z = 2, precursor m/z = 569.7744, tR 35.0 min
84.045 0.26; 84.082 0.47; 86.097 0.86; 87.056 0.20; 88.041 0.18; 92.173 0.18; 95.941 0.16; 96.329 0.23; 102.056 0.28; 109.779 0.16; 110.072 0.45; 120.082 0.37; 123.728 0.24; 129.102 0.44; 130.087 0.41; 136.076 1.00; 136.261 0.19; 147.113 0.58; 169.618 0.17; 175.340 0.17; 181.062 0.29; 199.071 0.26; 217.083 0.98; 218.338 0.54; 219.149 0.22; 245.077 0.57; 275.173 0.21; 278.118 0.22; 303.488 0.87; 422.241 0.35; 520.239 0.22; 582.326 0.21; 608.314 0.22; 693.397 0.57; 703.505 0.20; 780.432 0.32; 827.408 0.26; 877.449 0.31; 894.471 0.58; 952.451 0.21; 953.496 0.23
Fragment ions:
| m/z | ion |
|---|---|
| 217.083 | a2 |
| 86.097 | immonium L/I |
| 147.113 | y1 |
| 894.471 | y8 |
| 693.397 | y6 |
| 245.077 | b2 |
| 84.082 | immonium K-NH3 |
| 129.102 | y1-H2O |
| 130.087 | y1-NH3 |
| 120.082 | immonium F |
| 422.241 | y3 |
| 780.432 | y7 |
| 877.449 | y8-NH3 |
| 102.056 | immonium E |
| 84.045 | immonium E-H2O |
| 275.173 | y2 |
| 87.056 | immonium N |
| 88.041 | a1 |
Assignment: DENSGTLFQK (confidence 99%)
Precursor mass error: +3.5 ppm
Matched intensity: 53%
Backbone bonds with an ion: 6 of 9
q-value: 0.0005
Protein: Mediator of RNA polymerase II transcription subunit 6 (MED6, Q8MSX2)
Residues: 171-180
Precursor neutral mass: 1137.534 Da
Residues whose order the peaks leave open: D1-E2, G5-L7

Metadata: Species of origin: Drosophila melanogaster. Conditions of this sample: material: cultured cells; medium: Schneider's Drosophila medium; time: 48 h. The proteins were cleaved with trypsin. Which instrument and fragmentation? Q Exactive HF and HCD.